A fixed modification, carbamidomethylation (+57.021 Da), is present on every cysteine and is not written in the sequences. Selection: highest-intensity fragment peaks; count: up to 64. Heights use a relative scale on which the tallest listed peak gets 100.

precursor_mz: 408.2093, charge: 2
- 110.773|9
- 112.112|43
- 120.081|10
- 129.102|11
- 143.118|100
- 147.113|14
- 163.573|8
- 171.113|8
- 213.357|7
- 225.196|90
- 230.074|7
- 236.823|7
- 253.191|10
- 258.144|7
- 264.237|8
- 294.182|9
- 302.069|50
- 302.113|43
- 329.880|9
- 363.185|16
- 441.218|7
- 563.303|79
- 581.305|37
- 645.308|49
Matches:
1. GIGFM[Oxidation]FK (confidence 99%)
Monoisotopic mass: 814.4047 Da
Error: -0.9 ppm
Backbone bonds with an ion: 4 of 6
Source protein: Aminotransferase V (BSQ49_04635, A0A3Q8CXD4)
Protein positions: 208-214
Taxon: Liquorilactobacillus hordei
Neutral mass: 814.404 Da
Residues the ladder does not order: G1-I2, G3-F4
Marked peaks:
y1	147.113
y2	294.182
y3	441.218
y5	645.308
b2	171.113
y1-H2O	129.102
y5-CH4SO	581.305
a2	143.118
F immonium	120.081

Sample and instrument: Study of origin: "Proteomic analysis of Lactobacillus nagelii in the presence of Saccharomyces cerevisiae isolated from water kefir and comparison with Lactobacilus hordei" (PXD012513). Sample conditions: organism: Liquorilactobacillus hordei; strain: TMW 1.1822; material: whole culture cells; treatment: none (single culture); time: 10 hour; medium: water kefir medium. Digestion protease: trypsin. The fragmentation method was HCD, and the measurements were made on Q Exactive HF.